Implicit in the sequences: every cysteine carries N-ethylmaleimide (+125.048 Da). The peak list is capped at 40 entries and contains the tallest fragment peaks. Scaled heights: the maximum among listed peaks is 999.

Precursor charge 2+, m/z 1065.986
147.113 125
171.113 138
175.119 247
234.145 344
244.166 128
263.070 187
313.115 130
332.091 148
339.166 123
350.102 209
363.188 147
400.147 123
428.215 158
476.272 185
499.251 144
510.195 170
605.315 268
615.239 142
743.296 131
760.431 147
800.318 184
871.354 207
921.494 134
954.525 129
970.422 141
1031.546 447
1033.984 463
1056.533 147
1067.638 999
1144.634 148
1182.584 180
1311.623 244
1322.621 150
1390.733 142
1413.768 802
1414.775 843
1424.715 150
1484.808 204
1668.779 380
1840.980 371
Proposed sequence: DM[Oxidation]SIDELECHLVELESK
How sure: almost certain
Formula: C89H143N21O35S2
Calculated mass: 2129.9497 Da
Intensity explained: 32%
Cleavages seen: 12 of 16
Observed mass: 2129.957 Da
Order not fixed by the main ion series: D1-M2, D5-E6, H10-V12
What each peak is:
ion	m/z
y1	147.113
y2	234.145
b2	263.070
b3-H2O	332.091
b3	350.102
y3	363.188
y4	476.272
y5	605.315
y8	954.525
parent-CH4SO++	1033.984
y9	1182.584
y10	1311.623
y11	1424.715
y13	1668.779

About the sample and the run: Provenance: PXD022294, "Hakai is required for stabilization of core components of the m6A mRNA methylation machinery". organism=Drosophila melanogaster. Sample conditions: strain: S2R+; material: cells; genotype: control knockdown (lacZ dsRNA). The enzyme used for digestion was trypsin. For these measurements the instrument was Q Exactive Plus and fragmentation was done by HCD.